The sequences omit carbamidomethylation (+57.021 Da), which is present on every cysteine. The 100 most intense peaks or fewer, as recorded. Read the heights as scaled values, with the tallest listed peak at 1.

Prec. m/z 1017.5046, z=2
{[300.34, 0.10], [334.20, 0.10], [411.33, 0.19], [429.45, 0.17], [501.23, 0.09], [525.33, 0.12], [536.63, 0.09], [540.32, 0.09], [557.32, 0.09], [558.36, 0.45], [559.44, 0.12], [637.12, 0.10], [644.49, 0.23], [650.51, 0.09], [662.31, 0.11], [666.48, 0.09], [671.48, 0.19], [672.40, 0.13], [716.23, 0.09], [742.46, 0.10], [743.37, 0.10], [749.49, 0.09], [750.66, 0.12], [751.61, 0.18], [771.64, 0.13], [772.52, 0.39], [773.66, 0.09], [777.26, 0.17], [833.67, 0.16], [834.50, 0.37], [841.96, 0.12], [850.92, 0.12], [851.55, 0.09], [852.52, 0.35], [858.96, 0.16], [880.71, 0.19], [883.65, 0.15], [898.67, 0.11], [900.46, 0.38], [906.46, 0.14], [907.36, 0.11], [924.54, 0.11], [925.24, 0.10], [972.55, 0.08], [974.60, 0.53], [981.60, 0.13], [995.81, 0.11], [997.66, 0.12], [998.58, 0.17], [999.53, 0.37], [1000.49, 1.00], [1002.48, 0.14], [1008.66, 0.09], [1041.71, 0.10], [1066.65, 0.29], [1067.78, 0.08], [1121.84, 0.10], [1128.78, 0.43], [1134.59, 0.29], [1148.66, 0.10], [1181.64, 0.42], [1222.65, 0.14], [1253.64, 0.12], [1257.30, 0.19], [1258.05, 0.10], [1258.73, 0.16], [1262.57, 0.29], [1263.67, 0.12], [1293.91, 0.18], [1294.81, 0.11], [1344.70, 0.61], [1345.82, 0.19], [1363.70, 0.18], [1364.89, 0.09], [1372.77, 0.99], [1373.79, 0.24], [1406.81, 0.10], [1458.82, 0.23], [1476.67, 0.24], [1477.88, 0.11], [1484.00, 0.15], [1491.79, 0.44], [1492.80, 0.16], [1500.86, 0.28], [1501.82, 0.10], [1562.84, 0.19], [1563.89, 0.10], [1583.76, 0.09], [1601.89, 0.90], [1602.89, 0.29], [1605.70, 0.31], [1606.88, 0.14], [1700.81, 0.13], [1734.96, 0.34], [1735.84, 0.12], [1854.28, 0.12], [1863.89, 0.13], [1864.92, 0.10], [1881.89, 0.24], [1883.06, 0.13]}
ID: GYLVTQDELDQTLEEFK[Label:13C(6)] (prob. 0.99)
Modifications: a heavy SILAC label on K17 | Protein match: DNA-directed RNA polymerases I, II, and III subunit RPABC1 (Polr2e, Q80UW8) | Protein positions: 25-41 | Order taken from the database: G1-L3, L9-D10
Marked peaks: 300.34 y(2), 429.45 y(3), 558.36 y(4), 671.48 y(5), 772.52 y(6), 900.46 y(7), 1128.78 y(9), 1372.77 y(11), 1500.86 y(12), 1601.89 y(13), 1700.81 y(14), 334.20 b(3), 662.31 b(6), 777.26 b(7), 906.46 b(8), 1134.59 b(10), 1262.57 b(11), 1363.70 b(12), 1476.67 b(13), 1605.70 b(14), 1734.96 b(15), 1881.89 b(16), 411.33 y(3)-18, 540.32 y(4)-18, 998.58 y(8)-17, 644.49 b(6)-18, 1002.48 b(9)-17, 1458.82 b(13)-18, 1863.89 b(16)-18, 749.49 a(7), 1008.66 precursor-18^2+, 559.44 y(4) M+1, 773.66 y(6) M+1, 1263.67 b(11) M+1, 1364.89 b(12) M+1, 1373.79 y(11) M+1, 1501.82 y(12) M+1, 1602.89 y(13) M+1, 1606.88 b(14) M+1, 1735.84 b(15) M+1, 1883.06 b(16) M+1

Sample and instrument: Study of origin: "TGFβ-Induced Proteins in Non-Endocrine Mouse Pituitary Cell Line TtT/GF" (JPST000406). The sample was obtained from Mus musculus. Sample details: strain: TtT/GF; material: cultured cells; silac mix: vehicle (light) and TGFβ (heavy); fraction: fraction 1. The sample was digested using trypsin. Note that the instrument was LTQ Orbitrap. Fragment tolerance: 0.5 m/z.